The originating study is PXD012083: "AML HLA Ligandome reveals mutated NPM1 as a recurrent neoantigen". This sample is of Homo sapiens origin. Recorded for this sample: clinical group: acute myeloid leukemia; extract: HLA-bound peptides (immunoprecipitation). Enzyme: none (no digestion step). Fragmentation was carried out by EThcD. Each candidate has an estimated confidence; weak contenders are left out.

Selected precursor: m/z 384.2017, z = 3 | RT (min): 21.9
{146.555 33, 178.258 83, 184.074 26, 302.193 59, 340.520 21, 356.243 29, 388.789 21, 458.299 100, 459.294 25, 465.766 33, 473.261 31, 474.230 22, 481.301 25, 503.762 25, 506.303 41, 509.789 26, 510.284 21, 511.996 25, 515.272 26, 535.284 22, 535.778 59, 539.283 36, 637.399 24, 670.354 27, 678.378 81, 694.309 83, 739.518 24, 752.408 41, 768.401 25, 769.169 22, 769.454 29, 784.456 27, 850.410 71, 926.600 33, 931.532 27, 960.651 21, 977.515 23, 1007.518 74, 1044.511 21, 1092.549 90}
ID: QRRYGRPSM
Estimated confidence: very high
Elemental formula: C47H79N19O13S | Calculated monoisotopic mass: 1149.5825 Da | Precursor error: +0.6 ppm | Backbone bonds with an ion: 6 of 8 | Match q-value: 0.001 | Protein: Protein sel-1 homolog 3 (SEL1L3, Q68CR1) | Position in protein: 485-493 | Organism: Homo sapiens | Precursor neutral mass: 1149.583 Da | Order taken from the database: Y4-G5, R6-P7
Marked peaks:
{146.555 33 none, 178.258 83 none, 184.074 26 none, 302.193 59 c2, 340.520 21 none, 356.243 29 none, 388.789 21 none, 458.299 100 c3, 459.294 25 none, 465.766 33 none, 473.261 31 none, 474.230 22 z4, 481.301 25 none, 503.762 25 z8++, 506.303 41 none, 509.789 26 c8++, 510.284 21 none, 511.996 25 none, 515.272 26 none, 535.284 22 none, 535.778 59 none, 539.283 36 none, 637.399 24 none, 670.354 27 none, 678.378 81 c5, 694.309 83 z6, 739.518 24 none, 752.408 41 none, 768.401 25 none, 769.169 22 none, 769.454 29 none, 784.456 27 none, 850.410 71 z7, 926.600 33 none, 931.532 27 c7, 960.651 21 none, 977.515 23 none, 1007.518 74 z8+H, 1044.511 21 none, 1092.549 90 none}